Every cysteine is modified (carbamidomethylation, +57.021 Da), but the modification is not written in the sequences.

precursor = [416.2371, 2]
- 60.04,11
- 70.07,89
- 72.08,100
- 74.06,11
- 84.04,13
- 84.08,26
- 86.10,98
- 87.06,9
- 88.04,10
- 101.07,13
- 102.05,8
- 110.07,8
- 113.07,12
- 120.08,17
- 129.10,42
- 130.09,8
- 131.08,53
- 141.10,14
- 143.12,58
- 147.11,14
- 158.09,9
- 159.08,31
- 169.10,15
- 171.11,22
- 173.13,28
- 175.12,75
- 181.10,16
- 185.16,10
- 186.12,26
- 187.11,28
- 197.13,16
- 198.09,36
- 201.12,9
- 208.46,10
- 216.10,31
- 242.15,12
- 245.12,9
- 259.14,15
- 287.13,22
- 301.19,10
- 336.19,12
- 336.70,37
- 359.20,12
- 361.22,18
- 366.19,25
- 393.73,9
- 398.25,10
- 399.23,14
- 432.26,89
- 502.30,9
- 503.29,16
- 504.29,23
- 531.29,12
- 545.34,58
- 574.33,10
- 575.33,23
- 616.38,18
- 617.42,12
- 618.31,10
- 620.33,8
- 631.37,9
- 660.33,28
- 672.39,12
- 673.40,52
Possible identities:
- ASGAIAVSR 99%
PTMs: none
Chemical formula: C34H62N12O12
Calculated monoisotopic mass: 830.4610 Da
Precursor error: -1.6 ppm
Share of listed intensity explained: 55%
Cleavages seen: 6 of 8
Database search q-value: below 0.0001
Protein match: Uncharacterized protein (RAM_36490, A0A9R0P403)
Neutral mass: 830.460 Da
Order taken from the database: A1-S2, V7-S8
Matched peaks: y(1) = 175.12 | y(3) = 361.22 | y(4) = 432.26 | y(5) = 545.34 | y(6) = 616.38 | y(7) = 673.40 | b(2) = 159.08 | b(3) = 216.10 | b(4) = 287.13 | y(1)-NH3 = 158.09 | y(2)-NH3 = 245.12 | b(3)-H2O = 198.09 | a(2) = 131.08 | a(4) = 259.14 | AV-CO internal = 143.12 | VS-H2O internal = 169.10 | AV internal = 171.11 | VS internal = 187.11 | GAI internal = 242.15 | S immonium = 60.04 | V immonium = 72.08 | L/I immonium = 86.10

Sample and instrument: The sample comes from Amycolatopsis mediterranei S699. Recorded for this sample: material: cells. The peptides come from proteins digested with trypsin. Data acquired on Q Exactive.